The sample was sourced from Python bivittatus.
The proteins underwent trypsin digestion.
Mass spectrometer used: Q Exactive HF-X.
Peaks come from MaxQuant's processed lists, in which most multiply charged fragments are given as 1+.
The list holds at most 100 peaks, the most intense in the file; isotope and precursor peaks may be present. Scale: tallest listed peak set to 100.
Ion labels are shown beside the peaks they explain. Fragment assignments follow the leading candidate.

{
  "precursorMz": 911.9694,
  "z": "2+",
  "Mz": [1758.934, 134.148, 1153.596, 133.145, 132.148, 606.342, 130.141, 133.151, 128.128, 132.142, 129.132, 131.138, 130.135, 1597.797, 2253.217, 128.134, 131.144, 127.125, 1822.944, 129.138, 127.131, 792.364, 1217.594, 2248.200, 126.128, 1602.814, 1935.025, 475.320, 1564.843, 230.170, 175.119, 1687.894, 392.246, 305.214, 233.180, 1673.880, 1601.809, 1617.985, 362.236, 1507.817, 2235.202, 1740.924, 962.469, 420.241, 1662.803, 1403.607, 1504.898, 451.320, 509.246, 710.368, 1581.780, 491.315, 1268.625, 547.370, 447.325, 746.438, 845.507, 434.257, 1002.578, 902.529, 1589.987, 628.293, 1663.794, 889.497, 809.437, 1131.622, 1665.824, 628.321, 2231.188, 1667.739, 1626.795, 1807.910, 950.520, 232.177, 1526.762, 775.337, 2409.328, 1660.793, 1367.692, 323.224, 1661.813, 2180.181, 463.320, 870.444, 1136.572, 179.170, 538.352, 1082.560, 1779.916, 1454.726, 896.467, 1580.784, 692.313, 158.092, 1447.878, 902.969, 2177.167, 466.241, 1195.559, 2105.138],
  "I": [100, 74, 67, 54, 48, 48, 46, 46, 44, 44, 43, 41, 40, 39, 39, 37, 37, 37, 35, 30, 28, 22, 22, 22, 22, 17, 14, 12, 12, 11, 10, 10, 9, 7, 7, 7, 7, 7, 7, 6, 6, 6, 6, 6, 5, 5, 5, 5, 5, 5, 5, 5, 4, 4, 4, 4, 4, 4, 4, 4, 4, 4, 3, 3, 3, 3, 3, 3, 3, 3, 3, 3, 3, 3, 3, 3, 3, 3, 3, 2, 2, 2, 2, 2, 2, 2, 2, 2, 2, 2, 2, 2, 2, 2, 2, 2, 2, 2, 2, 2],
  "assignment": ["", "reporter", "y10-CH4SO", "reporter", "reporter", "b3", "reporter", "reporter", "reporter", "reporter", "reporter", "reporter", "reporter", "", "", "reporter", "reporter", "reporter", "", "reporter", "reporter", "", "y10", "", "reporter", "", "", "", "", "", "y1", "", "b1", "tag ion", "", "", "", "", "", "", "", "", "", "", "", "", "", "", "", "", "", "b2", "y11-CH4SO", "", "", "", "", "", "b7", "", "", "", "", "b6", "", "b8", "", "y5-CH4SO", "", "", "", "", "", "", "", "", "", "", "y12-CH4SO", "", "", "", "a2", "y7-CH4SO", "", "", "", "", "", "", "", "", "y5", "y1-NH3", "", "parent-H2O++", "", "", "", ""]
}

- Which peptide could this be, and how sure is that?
  [TMTpro]-SVDPSVLEQM[Oxidation]NQR - 99%

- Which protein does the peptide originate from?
  N-acetylglucosamine-6-sulfatase (LOC103051498, A0A9F2QXQ4), residues 429 to 441.